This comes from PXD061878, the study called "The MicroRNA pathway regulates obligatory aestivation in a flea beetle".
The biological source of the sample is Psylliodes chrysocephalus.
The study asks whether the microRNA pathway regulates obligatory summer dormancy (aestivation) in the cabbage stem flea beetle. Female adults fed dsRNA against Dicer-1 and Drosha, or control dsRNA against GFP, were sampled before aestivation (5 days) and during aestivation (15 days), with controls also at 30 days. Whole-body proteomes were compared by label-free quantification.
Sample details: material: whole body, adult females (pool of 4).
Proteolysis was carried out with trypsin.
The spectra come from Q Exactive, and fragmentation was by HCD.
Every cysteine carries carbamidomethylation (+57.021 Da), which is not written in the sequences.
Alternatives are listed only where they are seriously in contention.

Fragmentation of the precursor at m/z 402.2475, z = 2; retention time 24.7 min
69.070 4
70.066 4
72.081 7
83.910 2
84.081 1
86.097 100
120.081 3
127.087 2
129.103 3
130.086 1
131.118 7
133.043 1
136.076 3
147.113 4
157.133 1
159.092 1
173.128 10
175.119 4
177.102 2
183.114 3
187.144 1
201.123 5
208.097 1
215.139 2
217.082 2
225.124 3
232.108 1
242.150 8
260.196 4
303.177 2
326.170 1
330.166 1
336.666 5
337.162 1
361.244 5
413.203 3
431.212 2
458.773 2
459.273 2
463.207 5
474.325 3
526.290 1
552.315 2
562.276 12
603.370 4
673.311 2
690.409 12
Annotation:
ion	m/z
K-17 immonium	84.081
L/I immonium	86.097
y1-18	129.103
y1-17	130.086
y1	147.113
int. SI-28	173.128
int. SI-18	183.114
int. SI	201.123
a2	215.139
int. ES	217.082
b2-18	225.124
y2	260.196
b3	330.166
y3	361.244
int. ESIT	431.212
y4	474.325
b5-18	526.290
y6	690.409
Likeliest peptide: IESITIK
Reliability: very weak
Other possibilities: SLEILTK (very weak); VTEIITK (very weak); ISTELIK (very weak)